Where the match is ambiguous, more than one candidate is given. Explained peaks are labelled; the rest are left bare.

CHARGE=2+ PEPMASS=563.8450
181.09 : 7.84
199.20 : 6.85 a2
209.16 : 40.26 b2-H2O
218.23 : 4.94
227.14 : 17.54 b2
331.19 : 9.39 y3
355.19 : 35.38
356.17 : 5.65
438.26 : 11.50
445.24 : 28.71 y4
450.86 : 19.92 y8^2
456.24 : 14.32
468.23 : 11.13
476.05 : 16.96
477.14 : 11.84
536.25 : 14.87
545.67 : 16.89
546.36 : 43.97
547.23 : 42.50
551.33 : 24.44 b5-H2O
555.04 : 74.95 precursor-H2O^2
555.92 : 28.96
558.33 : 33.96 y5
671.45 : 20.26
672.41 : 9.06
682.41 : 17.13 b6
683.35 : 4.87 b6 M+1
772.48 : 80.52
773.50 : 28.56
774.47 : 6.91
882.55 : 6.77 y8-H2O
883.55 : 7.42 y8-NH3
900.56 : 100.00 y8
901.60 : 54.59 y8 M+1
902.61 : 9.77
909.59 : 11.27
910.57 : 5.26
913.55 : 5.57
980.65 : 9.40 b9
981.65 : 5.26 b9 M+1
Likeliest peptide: LLLNS[Formyl]LNALK [very likely, 85%]
Chemical formula: C51H91N13O15
Theoretical neutral mass: 1125.6758 Da
Precursor mass error: -0.3 ppm
Share of listed intensity explained: 51%
Bonds covered: 5 of 9
Protein: Midasin (MDN1, Q12019)
Protein positions: 2471-2480
Precursor neutral mass: 1125.675 Da
Order not shown by the fragments: L3-S5, A8-L9

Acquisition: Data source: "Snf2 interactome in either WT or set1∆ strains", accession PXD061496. Sample species: Saccharomyces cerevisiae. Recorded for this sample: material: Snf2-GFP affinity purification; extract: GFP nanobody pull-down, in-gel trypsin digest. The digestion used trypsin. Mass spectrometer: Orbitrap Fusion. Low-resolution MS/MS; allow 0.5 m/z on fragment masses.